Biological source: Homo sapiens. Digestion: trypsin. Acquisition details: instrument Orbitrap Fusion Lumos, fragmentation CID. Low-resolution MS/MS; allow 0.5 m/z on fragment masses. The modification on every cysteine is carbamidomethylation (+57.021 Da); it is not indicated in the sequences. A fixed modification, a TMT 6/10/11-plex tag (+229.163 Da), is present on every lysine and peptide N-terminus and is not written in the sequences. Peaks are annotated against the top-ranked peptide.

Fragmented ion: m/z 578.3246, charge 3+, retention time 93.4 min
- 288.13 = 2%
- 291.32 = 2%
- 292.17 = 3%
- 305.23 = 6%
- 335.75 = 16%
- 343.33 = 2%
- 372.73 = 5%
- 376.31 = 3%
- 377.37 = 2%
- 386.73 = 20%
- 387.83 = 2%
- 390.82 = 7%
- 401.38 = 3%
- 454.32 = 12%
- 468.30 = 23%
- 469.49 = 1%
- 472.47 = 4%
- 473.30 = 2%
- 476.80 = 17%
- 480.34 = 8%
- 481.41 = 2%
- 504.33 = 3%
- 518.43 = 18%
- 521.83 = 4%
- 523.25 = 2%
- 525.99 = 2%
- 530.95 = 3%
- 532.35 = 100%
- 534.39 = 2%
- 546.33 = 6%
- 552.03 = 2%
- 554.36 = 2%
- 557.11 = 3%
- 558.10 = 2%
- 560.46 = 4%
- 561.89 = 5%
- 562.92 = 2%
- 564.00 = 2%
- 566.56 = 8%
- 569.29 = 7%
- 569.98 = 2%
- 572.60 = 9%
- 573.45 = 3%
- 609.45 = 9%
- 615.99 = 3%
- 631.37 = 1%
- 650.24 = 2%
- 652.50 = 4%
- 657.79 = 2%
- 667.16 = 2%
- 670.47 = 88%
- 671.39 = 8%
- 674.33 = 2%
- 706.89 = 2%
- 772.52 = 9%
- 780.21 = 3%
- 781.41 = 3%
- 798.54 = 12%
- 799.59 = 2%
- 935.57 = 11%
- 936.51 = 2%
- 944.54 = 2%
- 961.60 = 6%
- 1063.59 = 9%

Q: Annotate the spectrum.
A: 401.38 = y3 +LLR | 670.47 = y6 +PTA | 335.75 = y6^2 | 798.54 = y7 +Q | 961.60 = y8 +Y | 343.33 = b1 +L | 480.34 = b2 +H | 609.45 = b3 +E | 305.23 = b3^2 | 772.52 = b4 +Y | 386.73 = b4^2 | 935.57 = b5 +Y | 468.30 = b5^2 | 1063.59 = b6 +Q | 532.35 = b6^2 | 780.21 = b11^2 | 454.32 = y4-H2O | 652.50 = y6-H2O | 390.82 = y7-H2O^2 | 944.54 = y8-NH3 | 671.39 = y6 13C | 799.59 = y7 13C | 936.51 = b5 13C

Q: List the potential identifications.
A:
  LHEYYQPTALLR [near certain, 99%]